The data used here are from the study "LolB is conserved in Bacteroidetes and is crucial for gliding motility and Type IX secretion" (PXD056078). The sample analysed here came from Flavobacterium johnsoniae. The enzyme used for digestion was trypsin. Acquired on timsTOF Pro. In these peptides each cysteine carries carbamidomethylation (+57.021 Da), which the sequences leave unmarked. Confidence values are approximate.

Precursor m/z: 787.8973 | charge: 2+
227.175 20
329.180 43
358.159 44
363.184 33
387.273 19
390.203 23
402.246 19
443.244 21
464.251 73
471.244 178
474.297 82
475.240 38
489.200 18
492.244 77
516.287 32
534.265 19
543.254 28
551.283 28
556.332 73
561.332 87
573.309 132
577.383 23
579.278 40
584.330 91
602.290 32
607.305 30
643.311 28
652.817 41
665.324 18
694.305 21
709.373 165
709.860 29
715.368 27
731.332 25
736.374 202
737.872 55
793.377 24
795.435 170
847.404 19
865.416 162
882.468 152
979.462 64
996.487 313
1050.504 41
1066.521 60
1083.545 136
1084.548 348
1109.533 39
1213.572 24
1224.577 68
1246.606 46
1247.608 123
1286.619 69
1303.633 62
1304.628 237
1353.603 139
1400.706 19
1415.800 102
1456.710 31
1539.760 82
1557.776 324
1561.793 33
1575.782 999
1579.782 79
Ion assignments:
  387.273 y3
  474.297 y4
  561.332 y5
  795.435 y7
  882.468 y8
  1083.545 y10
  1246.606 y11
  1303.633 y12
  329.180 b4
  492.244 b5
  579.278 b6
  1066.521 y10-NH3
  1286.619 y12-NH3
  643.311 y12-H2O 2+
  1456.710 y14-NH3
  464.251 a5
  551.283 a6
Top candidate: TGIGYSNSSFSSVLR - confident
Precursor error: +4.1 ppm | Explained intensity: 20% | Measured neutral mass: 1573.780 Da